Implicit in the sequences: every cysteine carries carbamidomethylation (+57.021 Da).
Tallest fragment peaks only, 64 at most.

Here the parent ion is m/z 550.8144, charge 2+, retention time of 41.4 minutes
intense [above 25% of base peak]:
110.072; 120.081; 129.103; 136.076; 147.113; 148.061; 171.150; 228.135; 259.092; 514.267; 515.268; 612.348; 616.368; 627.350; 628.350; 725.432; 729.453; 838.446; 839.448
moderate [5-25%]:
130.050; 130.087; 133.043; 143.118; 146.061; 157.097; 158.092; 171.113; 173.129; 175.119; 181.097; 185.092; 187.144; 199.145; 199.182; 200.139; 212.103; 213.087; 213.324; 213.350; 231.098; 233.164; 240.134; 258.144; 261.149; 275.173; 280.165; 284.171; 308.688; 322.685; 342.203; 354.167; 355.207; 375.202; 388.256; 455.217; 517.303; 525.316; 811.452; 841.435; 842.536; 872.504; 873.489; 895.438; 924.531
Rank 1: EEIIVEIQK (confidence 99%)
Calculated monoisotopic mass: 1099.6125 Da | Precursor error: +1.6 ppm | Bond coverage: 7 of 8 | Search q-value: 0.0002 | Organism: Danio rerio | Observed mass: 1099.614 Da
Fragment ions: {"147.11": "y1 +K", "275.17": "y2 +Q", "388.26": "y3 +I", "517.30": "y4 +E", "616.37": "y5 +V", "308.69": "y5(2+)", "729.45": "y6 +I", "842.54": "y7 +I", "259.09": "b2 +EE", "129.10": "y1-18", "130.09": "y1-17", "258.14": "y2-17", "354.17": "b3-18", "231.10": "a2"}

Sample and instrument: Sample: Danio rerio. GI tract homogenized in 1% SDS with sonication; proteins run ~2 cm into 12% SDS-PAGE, in-gel reduction, alkylation and trypsin digestion; peptides extracted with formic acid/acetonitrile; label-free LC-MS/MS on Q Exactive HF. Recorded for this sample: material: gastrointestinal tract. The sample was digested using trypsin. Note that the data were acquired on Q Exactive HF with HCD fragmentation.